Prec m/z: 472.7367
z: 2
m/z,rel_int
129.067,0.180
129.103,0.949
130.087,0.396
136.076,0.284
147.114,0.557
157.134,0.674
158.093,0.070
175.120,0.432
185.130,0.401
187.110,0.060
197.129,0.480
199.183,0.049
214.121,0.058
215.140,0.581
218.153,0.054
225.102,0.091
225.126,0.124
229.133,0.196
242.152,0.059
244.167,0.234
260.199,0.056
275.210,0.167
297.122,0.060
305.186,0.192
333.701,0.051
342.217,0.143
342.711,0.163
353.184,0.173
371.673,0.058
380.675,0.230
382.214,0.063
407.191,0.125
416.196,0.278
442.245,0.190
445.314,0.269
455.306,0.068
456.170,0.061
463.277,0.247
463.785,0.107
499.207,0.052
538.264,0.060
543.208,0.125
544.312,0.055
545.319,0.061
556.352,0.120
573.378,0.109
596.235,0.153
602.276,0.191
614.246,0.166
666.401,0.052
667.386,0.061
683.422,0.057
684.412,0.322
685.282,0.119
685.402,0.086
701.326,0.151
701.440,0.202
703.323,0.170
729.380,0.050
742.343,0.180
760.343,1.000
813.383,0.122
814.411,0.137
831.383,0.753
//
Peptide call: LAGTC(cam)HSAK
Est. probability: 99%
Other candidates: nothing close
Monoisotopic mass: 943.4546 Da
Mass error: +4.5 ppm
Share of listed intensity explained: 51%
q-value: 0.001
Peak identities: 760.343 y7+; 129.103 y1-H2O+; 831.383 y8+; 157.134 a2+; 147.114 y1+; 185.130 b2+; 130.087 y1-NH3+; 416.196 y8++; 380.675 y7++; 305.186 y3+; 602.276 y5+; 442.245 y4+; 129.067 int(AG); 742.343 y7-H2O+; 703.323 y6+; 407.191 y8-H2O++; 225.102 int(HS); 456.170 int(GTC(cam)H); 242.152 b3+; 371.673 y7-H2O++; 218.153 y2+

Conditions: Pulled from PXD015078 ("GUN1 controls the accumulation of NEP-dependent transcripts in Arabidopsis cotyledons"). The sample derives from Arabidopsis thaliana. Sample details: strain: Col-0; genotype: wild type; material: seedlings (cotyledons); treatment: none (no lincomycin); time: 6 days after sowing; extract: soluble protein fraction. Digest: trypsin. Acquisition was done on Q Exactive.